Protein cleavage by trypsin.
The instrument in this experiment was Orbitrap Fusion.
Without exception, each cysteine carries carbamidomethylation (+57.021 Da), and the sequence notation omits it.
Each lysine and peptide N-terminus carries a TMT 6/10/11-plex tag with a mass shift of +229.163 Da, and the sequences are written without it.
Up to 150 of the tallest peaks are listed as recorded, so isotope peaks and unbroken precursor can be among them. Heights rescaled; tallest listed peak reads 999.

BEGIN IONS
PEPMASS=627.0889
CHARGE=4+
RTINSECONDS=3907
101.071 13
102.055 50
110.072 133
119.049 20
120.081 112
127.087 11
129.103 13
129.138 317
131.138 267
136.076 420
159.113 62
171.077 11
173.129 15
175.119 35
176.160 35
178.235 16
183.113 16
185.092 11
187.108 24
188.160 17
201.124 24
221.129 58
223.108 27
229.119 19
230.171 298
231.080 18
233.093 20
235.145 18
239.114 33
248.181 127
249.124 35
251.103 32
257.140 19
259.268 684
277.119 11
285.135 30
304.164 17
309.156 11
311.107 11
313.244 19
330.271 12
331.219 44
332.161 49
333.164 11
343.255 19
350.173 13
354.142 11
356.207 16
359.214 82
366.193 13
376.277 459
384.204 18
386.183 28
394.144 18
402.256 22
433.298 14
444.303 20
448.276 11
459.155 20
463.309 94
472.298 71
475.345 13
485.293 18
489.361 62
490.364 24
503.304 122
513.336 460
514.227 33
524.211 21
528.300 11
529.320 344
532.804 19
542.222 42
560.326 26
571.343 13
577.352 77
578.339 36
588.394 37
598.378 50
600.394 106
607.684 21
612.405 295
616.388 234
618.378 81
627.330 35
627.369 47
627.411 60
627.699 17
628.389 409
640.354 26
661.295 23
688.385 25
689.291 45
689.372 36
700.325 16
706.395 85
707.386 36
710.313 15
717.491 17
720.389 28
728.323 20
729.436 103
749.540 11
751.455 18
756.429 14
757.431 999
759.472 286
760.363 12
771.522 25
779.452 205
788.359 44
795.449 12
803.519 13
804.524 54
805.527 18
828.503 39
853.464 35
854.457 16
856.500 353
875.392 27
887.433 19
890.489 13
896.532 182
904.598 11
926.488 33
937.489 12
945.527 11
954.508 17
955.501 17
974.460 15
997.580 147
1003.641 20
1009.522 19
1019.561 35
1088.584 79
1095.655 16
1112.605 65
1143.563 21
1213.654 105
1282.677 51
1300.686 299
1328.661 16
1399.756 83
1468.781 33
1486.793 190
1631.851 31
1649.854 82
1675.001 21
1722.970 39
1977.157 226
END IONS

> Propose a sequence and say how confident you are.
ELGVEVYSVSTDTHFVHK, probability 0.99

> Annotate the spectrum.
102.055 imm E | 110.072 imm H | 120.081 imm F | 129.138 reporter | 131.138 reporter | 136.076 imm Y | 159.113 internal-SV-CO | 187.108 internal-SV | 201.124 internal-VE-CO | 223.108 internal-YS-CO | 229.119 internal-VE | 230.171 tag ion | 233.093 internal-YS-H2O | 239.114 internal-TH | 251.103 internal-YS | 257.140 internal-HF-CO | 285.135 internal-HF | 331.219 a1 | 332.161 internal-VYS-H2O | 333.164 internal-VYS-H2O+i | 350.173 internal-VYS | 354.142 internal-DTH | 359.214 b1 | 376.277 y1 | 384.204 internal-HFV | 386.183 internal-THF | 444.303 a2 | 472.298 b2 | 513.336 y2 | 529.320 b3 | 612.405 y3 | 729.436 a5 | 757.431 b5 | 759.472 y4 | 828.503 a6 | 856.500 b6 | 896.532 y5 | 997.580 y6 | 1019.561 b7 | 1088.584 b8-H2O | 1112.605 y7 | 1213.654 y8 | 1282.677 y9-H2O | 1300.686 y9 | 1399.756 y10 | 1468.781 y11-H2O | 1486.793 y11 | 1631.851 y12-H2O | 1649.854 y12

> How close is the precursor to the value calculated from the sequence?
-2.1 ppm, based on a calculated m/z of 627.0902.

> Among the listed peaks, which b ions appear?
b1, b2, b3, b5, b6 and b7.

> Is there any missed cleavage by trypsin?
No.